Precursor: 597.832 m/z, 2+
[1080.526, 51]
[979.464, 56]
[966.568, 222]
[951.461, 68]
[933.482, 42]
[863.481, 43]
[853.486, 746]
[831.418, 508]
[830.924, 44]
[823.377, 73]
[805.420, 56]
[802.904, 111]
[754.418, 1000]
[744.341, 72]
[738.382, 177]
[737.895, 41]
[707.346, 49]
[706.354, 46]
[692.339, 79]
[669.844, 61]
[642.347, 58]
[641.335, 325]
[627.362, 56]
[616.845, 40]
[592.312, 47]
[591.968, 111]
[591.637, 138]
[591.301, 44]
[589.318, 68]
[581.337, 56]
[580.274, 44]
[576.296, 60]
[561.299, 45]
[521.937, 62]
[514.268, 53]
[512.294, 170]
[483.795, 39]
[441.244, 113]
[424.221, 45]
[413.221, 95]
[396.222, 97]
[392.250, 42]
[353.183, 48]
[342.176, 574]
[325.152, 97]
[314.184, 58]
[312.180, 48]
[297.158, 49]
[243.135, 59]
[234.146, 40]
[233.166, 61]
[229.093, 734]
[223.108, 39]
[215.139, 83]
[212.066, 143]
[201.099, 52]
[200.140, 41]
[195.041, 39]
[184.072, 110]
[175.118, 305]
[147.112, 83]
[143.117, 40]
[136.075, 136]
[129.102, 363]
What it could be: {"NNLVLEVTHR": "confident"}
Chemical formula: C51H87N17O16
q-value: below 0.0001
Order not shown by the fragments: none
What each peak is:
- y1, 175.118
- a2, 201.099
- b2-NH3, 212.066
- int LE-CO, 215.139
- b2, 229.093
- int LE, 243.135
- y2, 312.180
- a3, 314.184
- b3-NH3, 325.152
- b3, 342.176
- y3, 413.221
- b4-NH3, 424.221
- b4, 441.244
- y4, 512.294
- precursor-NH3^2, 589.318
- y5, 641.335
- y6, 754.418
- y7, 853.486
- y8, 966.568

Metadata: Species sampled: Cricetulus griseus. The sample: strain: CHO-K1 (monoclonal antibody producing); material: cells; medium: SFM-II; treatment: temperature shift to 31 °C. The proteins underwent trypsin digestion. For these measurements the instrument was Orbitrap Eclipse and fragmentation was done by HCD.